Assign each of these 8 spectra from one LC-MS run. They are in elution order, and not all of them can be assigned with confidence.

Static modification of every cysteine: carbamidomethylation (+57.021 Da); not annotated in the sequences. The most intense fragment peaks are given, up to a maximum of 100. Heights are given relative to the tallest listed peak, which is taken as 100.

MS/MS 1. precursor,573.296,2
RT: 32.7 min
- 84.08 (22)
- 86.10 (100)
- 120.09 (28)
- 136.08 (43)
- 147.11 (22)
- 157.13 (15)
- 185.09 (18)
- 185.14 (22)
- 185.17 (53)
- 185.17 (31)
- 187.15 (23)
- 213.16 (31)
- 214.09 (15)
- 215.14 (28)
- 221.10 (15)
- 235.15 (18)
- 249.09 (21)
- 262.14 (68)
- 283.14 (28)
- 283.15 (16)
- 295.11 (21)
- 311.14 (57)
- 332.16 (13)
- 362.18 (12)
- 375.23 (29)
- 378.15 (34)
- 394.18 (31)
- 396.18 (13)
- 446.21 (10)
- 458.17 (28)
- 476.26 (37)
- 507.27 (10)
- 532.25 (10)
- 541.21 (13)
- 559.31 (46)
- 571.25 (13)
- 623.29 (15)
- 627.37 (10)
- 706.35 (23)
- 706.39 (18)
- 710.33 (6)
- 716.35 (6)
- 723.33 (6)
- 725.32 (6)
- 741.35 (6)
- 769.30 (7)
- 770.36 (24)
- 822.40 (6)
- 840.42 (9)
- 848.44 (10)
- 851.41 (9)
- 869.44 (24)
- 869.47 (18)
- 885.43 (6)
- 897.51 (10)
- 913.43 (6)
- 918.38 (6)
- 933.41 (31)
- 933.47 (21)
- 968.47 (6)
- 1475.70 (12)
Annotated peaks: 147.11 = y1 | 262.14 = y2 | 375.23 = y3 | 476.26 = y4 | 623.29 = y5 | 770.36 = y6 | 933.41 = y7 | 213.16 = b2 | 559.31 = y5-CH4SO | 869.44 = y7-CH4SO | 185.17 = a2 | 458.17 = internal-YFM[Oxidation]
Matches:
  IVYFM[Oxidation]TIDK (confidence 99%)
Precursor neutral mass: 1144.577 Da

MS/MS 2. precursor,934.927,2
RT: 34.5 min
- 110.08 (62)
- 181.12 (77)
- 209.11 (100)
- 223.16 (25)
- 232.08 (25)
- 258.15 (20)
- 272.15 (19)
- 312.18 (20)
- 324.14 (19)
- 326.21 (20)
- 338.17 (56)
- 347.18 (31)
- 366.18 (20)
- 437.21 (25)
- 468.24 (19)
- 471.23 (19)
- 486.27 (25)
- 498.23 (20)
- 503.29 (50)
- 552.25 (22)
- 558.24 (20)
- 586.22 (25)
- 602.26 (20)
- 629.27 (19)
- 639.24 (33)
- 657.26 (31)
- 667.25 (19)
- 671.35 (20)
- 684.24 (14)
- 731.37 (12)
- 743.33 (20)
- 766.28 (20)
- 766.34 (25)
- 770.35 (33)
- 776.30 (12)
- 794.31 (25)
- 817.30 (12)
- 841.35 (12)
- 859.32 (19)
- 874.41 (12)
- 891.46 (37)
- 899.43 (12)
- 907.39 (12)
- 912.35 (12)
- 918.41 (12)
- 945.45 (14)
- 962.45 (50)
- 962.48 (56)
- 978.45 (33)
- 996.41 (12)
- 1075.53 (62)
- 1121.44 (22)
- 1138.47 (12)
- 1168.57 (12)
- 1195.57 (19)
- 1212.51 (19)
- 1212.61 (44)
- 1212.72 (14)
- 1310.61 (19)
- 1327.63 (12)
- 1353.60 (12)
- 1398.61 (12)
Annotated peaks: 503.29 = y4 | 891.46 = y7 | 962.48 = y8 | 1075.53 = y9 | 1212.61 = y10 | 1327.63 = y11 | 209.11 = b2 | 657.26 = b6 | 794.31 = b7 | 907.39 = b8 | 978.45 = b9 | 1138.47 = b10 | 486.27 = y4-NH3 | 874.41 = y7-NH3 | 945.45 = y8-NH3 | 1195.57 = y10-NH3 | 1310.61 = y11-NH3 | 338.17 = b3-H2O | 639.24 = b6-H2O | 776.30 = b7-H2O | 181.12 = a2 | 629.27 = a6 | 437.21 = internal-ADHI
Matches:
  HAFDADHIACIDNTIR (confidence 99%)
Precursor neutral mass: 1867.839 Da

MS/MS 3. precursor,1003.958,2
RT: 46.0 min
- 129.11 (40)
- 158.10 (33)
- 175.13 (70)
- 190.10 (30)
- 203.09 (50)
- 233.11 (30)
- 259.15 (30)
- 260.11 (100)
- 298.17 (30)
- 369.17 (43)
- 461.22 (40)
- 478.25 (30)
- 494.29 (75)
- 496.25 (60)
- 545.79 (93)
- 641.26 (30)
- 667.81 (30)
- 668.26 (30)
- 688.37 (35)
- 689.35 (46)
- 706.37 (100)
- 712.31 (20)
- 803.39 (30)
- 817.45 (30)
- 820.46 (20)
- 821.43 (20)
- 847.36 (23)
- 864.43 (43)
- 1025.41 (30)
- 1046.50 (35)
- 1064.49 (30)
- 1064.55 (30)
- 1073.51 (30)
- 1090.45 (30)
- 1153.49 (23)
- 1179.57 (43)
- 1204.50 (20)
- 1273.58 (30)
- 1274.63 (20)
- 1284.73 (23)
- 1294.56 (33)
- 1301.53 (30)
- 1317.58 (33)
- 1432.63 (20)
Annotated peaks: 496.25 = y4 | 706.37 = y6 | 820.46 = y7 | 545.79 = y9²⁺ | 667.81 = y11²⁺ | 203.09 = b2 | 260.11 = b3 | 1073.51 = b10 | 1301.53 = b12 | 158.10 = y1-NH3 | 478.25 = y4-H2O | 688.37 = y6-H2O | 689.35 = y6-NH3 | 803.39 = y7-NH3 | 1317.58 = y11-NH3 | 1432.63 = y12-NH3
Matches:
  MAGLNADEDRNNPISSFR (confidence 90%)
Precursor neutral mass: 2005.901 Da

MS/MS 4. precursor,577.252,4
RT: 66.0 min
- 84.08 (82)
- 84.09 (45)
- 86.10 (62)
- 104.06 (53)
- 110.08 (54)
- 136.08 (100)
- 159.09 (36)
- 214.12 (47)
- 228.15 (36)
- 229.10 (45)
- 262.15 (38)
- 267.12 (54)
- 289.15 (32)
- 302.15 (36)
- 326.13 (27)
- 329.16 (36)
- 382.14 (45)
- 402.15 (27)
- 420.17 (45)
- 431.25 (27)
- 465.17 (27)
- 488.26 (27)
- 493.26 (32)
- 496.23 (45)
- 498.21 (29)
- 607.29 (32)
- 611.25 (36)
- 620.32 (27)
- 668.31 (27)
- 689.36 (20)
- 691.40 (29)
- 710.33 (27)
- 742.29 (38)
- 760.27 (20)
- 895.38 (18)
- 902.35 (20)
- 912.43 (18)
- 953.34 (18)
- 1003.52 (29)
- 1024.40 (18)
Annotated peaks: 496.23 = y4 | 611.25 = y5 | 742.29 = y6 | 420.17 = b4 | 402.15 = b4-H2O | 104.06 = immonium M
Matches:
  MSSNLSSVVQDSNQSMDDYAK (confidence 60%)
  anything else (confidence 40%)
Precursor neutral mass: 2304.979 Da

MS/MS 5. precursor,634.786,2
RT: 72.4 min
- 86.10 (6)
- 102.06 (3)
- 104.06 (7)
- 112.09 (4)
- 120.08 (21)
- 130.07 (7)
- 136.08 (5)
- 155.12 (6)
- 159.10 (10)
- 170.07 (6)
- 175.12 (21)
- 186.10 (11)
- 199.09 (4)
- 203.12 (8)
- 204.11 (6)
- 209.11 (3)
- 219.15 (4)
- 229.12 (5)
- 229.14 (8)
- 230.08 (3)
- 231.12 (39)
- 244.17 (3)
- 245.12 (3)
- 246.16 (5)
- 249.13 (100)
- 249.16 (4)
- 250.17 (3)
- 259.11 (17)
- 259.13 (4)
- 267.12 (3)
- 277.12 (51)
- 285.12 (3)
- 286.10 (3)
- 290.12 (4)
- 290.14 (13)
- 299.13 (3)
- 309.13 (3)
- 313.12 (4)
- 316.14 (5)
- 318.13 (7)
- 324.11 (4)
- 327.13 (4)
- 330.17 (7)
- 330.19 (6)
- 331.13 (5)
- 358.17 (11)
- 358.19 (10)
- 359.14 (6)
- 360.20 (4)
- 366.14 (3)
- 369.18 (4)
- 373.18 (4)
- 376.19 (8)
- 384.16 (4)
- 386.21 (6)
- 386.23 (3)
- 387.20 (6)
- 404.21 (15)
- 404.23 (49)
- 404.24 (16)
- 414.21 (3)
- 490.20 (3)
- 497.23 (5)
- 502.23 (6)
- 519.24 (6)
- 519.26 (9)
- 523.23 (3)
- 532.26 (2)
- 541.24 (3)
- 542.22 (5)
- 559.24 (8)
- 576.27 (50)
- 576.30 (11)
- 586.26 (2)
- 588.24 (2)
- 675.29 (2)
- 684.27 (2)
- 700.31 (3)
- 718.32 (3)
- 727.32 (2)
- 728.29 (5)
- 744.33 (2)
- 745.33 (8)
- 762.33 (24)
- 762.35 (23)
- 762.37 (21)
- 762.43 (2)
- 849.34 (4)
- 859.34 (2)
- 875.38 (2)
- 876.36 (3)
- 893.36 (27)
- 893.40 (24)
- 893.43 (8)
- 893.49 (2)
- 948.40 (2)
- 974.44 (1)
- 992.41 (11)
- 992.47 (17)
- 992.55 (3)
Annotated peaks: 175.12 = y1 | 246.16 = y2 | 404.23 = y4 | 519.26 = y5 | 576.27 = y6 | 762.35 = y7 | 893.40 = y8 | 992.47 = y9 | 277.12 = b2 | 376.19 = b3 | 229.12 = y2-NH3 | 330.17 = y3-NH3 | 386.21 = y4-H2O | 387.20 = y4-NH3 | 502.23 = y5-NH3 | 559.24 = y6-NH3 | 744.33 = y7-H2O | 745.33 = y7-NH3 | 373.18 = y7-NH3²⁺ | 875.38 = y8-H2O | 876.36 = y8-NH3 | 974.44 = y9-H2O | 259.11 = b2-H2O | 358.17 = b3-H2O | 675.29 = b5-H2O | 249.13 = a2 | 203.12 = internal-VM-CO | 231.12 = internal-VM | 318.13 = internal-MW | 331.13 = internal-GDGT | 359.14 = internal-WGD
Matches:
  EFVMWGDGTAR (confidence 99%)
Precursor neutral mass: 1267.557 Da

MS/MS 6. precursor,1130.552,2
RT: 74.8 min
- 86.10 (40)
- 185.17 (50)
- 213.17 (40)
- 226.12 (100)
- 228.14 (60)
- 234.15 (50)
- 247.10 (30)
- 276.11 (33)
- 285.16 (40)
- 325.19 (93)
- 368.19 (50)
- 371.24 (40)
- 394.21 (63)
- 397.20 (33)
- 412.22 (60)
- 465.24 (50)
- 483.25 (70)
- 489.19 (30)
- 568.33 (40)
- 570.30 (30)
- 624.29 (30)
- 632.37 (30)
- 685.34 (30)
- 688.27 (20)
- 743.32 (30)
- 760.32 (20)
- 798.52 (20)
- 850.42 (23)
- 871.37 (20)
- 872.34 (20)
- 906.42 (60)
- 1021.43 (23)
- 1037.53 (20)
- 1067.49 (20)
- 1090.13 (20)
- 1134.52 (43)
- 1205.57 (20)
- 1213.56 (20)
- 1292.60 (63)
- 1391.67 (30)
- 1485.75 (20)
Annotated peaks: 234.15 = y2 | 632.37 = y6 | 906.42 = y8 | 1021.43 = y9 | 1134.52 = y10 | 1205.57 = y11 | 1292.60 = y12 | 1391.67 = y13 | 213.17 = b2 | 1037.53 = b11-H2O | 185.17 = a2 | 412.22 = internal-PQVS | 483.25 = internal-PQVSA
Matches:
  IVAGVGM[Oxidation]PQVSAIDNCVEVASK (confidence 90%)
Precursor neutral mass: 2259.089 Da

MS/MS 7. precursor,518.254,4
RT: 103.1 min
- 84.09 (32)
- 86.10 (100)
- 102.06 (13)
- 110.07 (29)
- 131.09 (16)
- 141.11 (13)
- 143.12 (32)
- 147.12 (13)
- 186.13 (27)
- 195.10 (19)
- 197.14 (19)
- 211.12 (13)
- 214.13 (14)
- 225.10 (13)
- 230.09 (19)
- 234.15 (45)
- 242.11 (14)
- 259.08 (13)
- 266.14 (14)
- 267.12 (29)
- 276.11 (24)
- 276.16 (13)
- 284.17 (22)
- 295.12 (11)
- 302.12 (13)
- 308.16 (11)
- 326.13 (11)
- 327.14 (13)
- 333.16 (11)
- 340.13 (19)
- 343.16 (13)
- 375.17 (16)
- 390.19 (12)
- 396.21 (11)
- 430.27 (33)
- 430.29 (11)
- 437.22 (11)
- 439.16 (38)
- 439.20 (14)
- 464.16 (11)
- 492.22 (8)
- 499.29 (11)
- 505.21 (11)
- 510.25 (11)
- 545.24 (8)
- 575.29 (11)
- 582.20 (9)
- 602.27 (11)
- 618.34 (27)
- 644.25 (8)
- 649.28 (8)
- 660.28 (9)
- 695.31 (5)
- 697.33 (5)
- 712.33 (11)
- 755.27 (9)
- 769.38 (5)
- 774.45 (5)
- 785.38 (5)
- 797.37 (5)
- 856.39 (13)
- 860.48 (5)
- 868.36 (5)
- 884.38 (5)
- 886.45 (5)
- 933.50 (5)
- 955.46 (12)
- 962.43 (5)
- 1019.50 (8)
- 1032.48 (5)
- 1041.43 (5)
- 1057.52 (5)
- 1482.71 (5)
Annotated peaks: 234.15 = y2 | 430.27 = y4 | 618.34 = y6 | 860.48 = y8 | 276.11 = b2 | 439.16 = b3 | 755.27 = b6 | 868.36 = b7 | 499.29 = y5-H2O | 259.08 = b2-NH3 | 375.17 = b3-CH4SO
Matches:
  M[Oxidation]QYMGQLNDLEITSPVSK (confidence 90%)
Precursor neutral mass: 2068.987 Da

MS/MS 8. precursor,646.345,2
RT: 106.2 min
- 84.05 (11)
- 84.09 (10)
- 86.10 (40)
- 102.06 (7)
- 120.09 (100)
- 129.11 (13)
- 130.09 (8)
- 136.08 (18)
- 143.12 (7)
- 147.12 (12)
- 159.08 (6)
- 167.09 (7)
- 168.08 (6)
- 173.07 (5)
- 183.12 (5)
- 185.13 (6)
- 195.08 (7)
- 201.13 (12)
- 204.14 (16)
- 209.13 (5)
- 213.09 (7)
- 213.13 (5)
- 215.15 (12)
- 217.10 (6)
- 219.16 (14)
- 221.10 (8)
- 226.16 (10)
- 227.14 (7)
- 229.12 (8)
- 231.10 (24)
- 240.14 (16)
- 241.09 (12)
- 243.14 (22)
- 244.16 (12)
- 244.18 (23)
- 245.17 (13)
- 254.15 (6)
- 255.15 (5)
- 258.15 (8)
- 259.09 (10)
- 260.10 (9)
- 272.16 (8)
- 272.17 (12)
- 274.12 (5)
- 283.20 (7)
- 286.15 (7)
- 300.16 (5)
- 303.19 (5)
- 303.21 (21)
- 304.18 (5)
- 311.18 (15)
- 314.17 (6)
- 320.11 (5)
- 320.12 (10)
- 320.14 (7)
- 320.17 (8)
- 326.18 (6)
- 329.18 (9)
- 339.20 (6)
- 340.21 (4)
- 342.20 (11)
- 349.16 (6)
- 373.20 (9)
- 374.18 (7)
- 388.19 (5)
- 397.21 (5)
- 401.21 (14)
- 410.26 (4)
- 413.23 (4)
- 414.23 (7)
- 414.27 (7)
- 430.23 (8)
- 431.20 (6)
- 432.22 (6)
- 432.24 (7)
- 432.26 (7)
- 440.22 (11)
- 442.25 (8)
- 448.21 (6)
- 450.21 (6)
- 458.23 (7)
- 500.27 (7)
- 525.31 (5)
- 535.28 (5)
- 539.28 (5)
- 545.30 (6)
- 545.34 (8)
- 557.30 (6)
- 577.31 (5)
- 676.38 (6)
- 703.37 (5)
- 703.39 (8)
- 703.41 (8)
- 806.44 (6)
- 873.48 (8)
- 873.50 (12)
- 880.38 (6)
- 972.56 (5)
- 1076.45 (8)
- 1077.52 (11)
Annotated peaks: 204.14 = y2 | 303.21 = y3 | 432.24 = y4 | 545.34 = y5 | 703.41 = y7 | 873.50 = y9 | 972.56 = y10 | 320.12 = b3 | 414.23 = y4-H2O
Matches:
  GDFVGISALEVGK (confidence 90%)
Precursor neutral mass: 1290.675 Da

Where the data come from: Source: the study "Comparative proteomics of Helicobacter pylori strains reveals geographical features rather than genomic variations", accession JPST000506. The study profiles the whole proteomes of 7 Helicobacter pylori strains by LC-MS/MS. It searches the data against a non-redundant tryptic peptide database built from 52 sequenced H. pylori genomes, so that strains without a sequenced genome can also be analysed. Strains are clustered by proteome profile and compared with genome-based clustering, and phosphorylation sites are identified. Sample details: organism: Helicobacter pylori. Protein cleavage by trypsin.